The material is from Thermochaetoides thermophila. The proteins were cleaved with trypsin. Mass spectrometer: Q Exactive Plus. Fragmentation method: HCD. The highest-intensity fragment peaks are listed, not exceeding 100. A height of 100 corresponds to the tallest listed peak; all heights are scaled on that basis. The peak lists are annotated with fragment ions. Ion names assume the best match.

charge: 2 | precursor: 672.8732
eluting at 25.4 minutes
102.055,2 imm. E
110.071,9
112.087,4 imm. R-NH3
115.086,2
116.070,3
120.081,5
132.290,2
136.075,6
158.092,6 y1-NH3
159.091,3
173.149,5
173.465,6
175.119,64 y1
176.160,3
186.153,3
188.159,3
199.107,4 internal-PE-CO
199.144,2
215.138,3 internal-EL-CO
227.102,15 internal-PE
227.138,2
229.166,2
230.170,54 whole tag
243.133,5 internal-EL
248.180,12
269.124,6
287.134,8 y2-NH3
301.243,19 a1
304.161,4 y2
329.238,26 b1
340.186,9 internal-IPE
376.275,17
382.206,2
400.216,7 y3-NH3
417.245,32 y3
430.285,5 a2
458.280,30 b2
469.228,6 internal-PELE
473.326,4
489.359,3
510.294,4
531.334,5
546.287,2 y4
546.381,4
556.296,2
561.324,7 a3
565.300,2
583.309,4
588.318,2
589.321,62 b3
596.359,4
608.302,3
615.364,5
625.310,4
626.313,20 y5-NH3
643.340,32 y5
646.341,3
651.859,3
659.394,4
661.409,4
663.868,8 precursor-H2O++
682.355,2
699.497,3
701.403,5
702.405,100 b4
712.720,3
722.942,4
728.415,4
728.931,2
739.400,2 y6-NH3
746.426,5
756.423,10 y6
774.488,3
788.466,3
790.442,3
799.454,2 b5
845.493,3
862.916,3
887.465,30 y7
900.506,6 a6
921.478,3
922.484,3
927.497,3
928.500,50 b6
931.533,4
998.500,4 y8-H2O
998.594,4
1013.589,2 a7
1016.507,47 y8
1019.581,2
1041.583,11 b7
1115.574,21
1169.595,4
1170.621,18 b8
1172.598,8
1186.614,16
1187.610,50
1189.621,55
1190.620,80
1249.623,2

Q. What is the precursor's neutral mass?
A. The calculation (m/z − 1.00728) × 2 returns 1343.732 Da.

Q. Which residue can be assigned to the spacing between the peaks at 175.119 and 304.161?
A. The observed gap, 129.042, agrees with the residue mass of glutamate (E), 129.043.

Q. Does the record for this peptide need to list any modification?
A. The answer is yes: a TMT 6/10/11-plex tag on the N-terminus.

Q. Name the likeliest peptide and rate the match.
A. (+229.16)-VEMIPELER (prob. 0.99)

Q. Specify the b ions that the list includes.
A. b1, b2, b3, b4, b5, b6, b7 and b8.

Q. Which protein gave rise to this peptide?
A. Probable lysine--tRNA ligase, cytoplasmic (CTHT_0044380, G0S934, Chaetomium thermophilum), residues 411 to 419.

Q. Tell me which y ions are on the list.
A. y1, y2, y3, y4, y5, y6, y7 and y8.